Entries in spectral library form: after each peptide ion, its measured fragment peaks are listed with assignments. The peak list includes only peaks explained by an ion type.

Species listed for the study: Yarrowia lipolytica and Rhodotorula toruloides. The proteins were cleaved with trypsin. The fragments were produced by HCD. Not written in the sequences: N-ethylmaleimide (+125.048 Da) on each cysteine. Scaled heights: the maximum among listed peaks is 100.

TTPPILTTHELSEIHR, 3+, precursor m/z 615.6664
110.071:1 "Imm-H"|175.106:8 "a2"|175.121:2 "y1"|203.101:6 "b2"|312.177:2 "y2"|
425.261:2 "y3"|510.764:2 "y8^2"|515.950:11 "y13^3"|548.301:100 "y14^3"|554.304:2 "y4"|
641.338:6 "y5"|668.355:7 "y11^2"|724.894:4 "y12^2"|754.422:6 "y6"|773.422:23 "y13^2"|
821.948:55 "y14^2"|883.462:6 "y7"|1222.613:3 "y10"
Conf.: 99%

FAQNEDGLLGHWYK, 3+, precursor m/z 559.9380
110.070:25 "Imm-H"|120.080:100 "Imm-F"|129.102:13 "y1-18"|130.086:12 "y1-17"|136.074:16 "Imm-Y"|
147.112:25 "y1"|159.091:15 "Imm-W"|191.117:47 "a2"|200.103:10 "internal AQ"|216.096:10 "internal NE-28"|
219.112:17 "b2"|244.091:11 "internal NE"|317.155:11 "y4^2"|402.212:18 "y6^2"|496.256:20 "y3"|
544.777:22 "y9^2"|600.294:10 "y10-18^2"|609.296:11 "y10^2"|666.329:25 "y11^2"|690.338:41 "y5"|
721.343:27 "y12-18^2"|721.840:54 "y12-17^2"|730.350:22 "y12^2"|765.868:33 "y13^2"|803.418:24 "y6"|
973.513:13 "y8"|1088.549:31 "y9"
Conf.: 99%

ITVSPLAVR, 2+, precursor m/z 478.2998
159.112:2 "internal VS-28"|169.096:3 "internal VS-18"|173.128:8 "internal TV-28"|175.118:6 "y1"|183.112:3 "internal TV-18"|
187.107:4 "internal VS"|187.143:34 "a2"|197.128:18 "b2-18"|201.122:6 "internal TV"|215.138:28 "b2"|
270.143:2 "internal TVS-18"|278.183:20 "y5^2"|288.154:3 "internal TVS"|296.196:16 "b3-18"|314.207:2 "b3"|
321.699:4 "y6^2"|345.223:3 "y3"|383.226:2 "b4-18"|401.239:2 "b4"|458.306:3 "y4"|
469.295:3 "precursor-18^2"|538.335:2 "y5-17"|555.361:49 "y5"|625.367:2 "y6-17"|642.393:72 "y6"|
723.443:1 "y7-18"|741.461:100 "y7"|824.496:3 "y8-18"|842.509:45 "y8"
Conf.: 99%

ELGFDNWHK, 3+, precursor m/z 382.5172
110.070:14 "Imm-H"|120.080:65 "Imm-F"|129.101:4 "y1-18"|130.085:7 "y1-17"|147.112:12 "y1"|
159.091:6 "Imm-W"|177.101:100 "internal GF-28"|205.096:14 "internal GF"|215.138:17 "a2"|225.122:15 "b2-18"|
230.076:2 "internal DN"|235.107:3 "internal FD-28"|263.102:5 "internal FD"|266.160:9 "y2-18"|284.137:2 "y4-17^2"|
284.171:20 "y2"|292.650:5 "y4^2"|320.124:5 "internal GFD"|324.144:7 "internal WH"|341.651:3 "y5-17^2"|
350.164:19 "y5^2"|414.692:3 "y6-18^2"|415.183:3 "y6-17^2"|416.156:2 "internal DNW"|423.698:27 "y6^2"|
438.189:4 "internal NWH"|443.202:3 "y7-18^2"|443.695:4 "y7-17^2"|452.209:58 "y7^2"|470.251:12 "y3"|
553.214:7 "internal DNWH"|567.268:6 "y4-17"|584.294:21 "y4"|681.310:9 "y5-18"|682.294:14 "y5-17"|
699.320:70 "y5"|846.388:3 "y6"|903.407:4 "y7"
Conf.: 99%

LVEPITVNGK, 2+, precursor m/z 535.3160
183.149:3 "internal PI-28"|185.165:74 "a2"|201.123:1 "internal TV"|204.134:3 "y2"|209.092:5 "internal EP-18"|
211.144:2 "internal PI"|213.159:54 "b2"|227.102:2 "internal EP"|229.118:4 "internal VE"|294.181:4 "internal PIT-18"|
301.151:2 "y3-17"|312.192:2 "internal PIT"|314.208:2 "a3"|316.192:5 "y6^2"|318.177:15 "y3"|
324.192:1 "b3-18"|342.202:15 "b3"|355.714:1 "y7-18^2"|364.719:24 "y7^2"|400.220:1 "y4-17"|
417.246:11 "y4"|420.235:2 "y8-18^2"|429.240:3 "y8^2"|501.267:2 "y5-17"|518.293:28 "y5"|
525.304:2 "internal PITVN"|631.376:10 "y6"|710.419:2 "y7-18"|711.401:3 "y7-17"|728.429:100 "y7"|
839.460:19 "y8-18"|857.470:61 "y8"|956.538:7 "y9"
Conf.: 99%

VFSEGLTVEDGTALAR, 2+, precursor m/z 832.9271
120.080:17 "Imm-F"|175.118:5 "y1"|217.080:5 "internal SE"|219.148:30 "a2"|235.106:5 "internal FS"|
246.155:4 "y2"|247.143:17 "b2"|274.102:13 "internal SEG"|316.165:5 "b3-18"|334.176:9 "b3"|
359.241:4 "y3"|387.190:6 "internal SEGL"|421.171:3 "internal FSEG"|430.276:5 "y4"|445.207:4 "b4-18"|
502.232:4 "b5-18"|588.345:34 "y6"|615.310:4 "b6-18"|633.327:4 "b6"|700.856:6 "y14-18^2"|
703.373:19 "y7"|716.359:7 "b7-18"|823.915:8 "precursor-18^2"|931.483:49 "y9"|1014.519:4 "y10-18"|
1032.531:100 "y10"|1145.614:19 "y11"|1184.628:5 "y12-18"|1202.634:46 "y12"|1331.685:17 "y13"|
1418.708:40 "y14"
Conf.: 99%